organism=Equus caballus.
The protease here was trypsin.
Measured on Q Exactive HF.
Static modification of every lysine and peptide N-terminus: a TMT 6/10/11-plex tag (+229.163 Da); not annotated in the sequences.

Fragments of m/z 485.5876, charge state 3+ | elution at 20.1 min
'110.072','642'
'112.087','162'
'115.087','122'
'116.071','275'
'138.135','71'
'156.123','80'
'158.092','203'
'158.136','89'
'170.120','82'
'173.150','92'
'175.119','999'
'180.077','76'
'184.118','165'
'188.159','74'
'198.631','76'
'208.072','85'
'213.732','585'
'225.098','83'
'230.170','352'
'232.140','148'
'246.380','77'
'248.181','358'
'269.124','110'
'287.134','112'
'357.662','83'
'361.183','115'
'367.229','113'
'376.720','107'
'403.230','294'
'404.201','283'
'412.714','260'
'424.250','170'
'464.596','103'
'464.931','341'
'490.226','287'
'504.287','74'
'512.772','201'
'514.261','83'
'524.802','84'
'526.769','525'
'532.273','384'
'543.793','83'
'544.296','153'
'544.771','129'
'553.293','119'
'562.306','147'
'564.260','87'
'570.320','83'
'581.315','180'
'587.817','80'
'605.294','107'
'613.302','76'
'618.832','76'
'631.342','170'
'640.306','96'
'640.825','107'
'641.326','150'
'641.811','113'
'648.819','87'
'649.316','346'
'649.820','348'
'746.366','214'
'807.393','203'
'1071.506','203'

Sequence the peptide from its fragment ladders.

The uncharged mass of the precursor at m/z 485.5876 (3+) is 1453.741 Da.

The y series is read from the C-terminus and starts from water plus a proton (19.018):
y1 175.119: +156.101 = R
y3 403.230: +228.111 = possibly D + L/I, or E + V, or M + P (order not shown)
y4 532.273: +129.043 = E
y5 631.342: +99.069 = V
y6 746.366: +115.024 = D
From the last y ion to the whole peptide (MH+): 708.38 = a gap of unknown composition

b-ion series, N-terminus onward, starting at 1.007 (a proton):
b1 367.229: +366.222 = H with the terminal +229.16
b2 424.250: +57.021 = G
b3 553.293: +129.043 = E

b 553.293 plus y 746.366 differs from the neutral mass plus two protons by 156.10 = R

These steps get as far as HGERDVE[228.111 Da]R, leaving the gaps open.

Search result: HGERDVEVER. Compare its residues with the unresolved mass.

Gap 228.111 -> VE (228.111)
The peptide's calculated mass is 1453.748 Da.

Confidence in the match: confident, 99%
Peak labels: 175.119 (y1); 403.230 (y3); 532.273 (y4); 631.342 (y5); 746.366 (y6); 544.771 (y9++); 367.229 (b1); 184.118 (b1++); 424.250 (b2); 553.293 (b3); 412.714 (b5++); 526.769 (b7++); 640.825 (b9++); 158.092 (y1-NH3); 287.134 (y2-NH3); 514.261 (y4-H2O); 1071.506 (y9-NH3); 807.393 (b5-NH3); 404.201 (b5-NH3++); 110.072 (Imm-H); 112.087 (Imm-R-NH3); 230.170 (tag ion); 641.326 (b9++ isotope)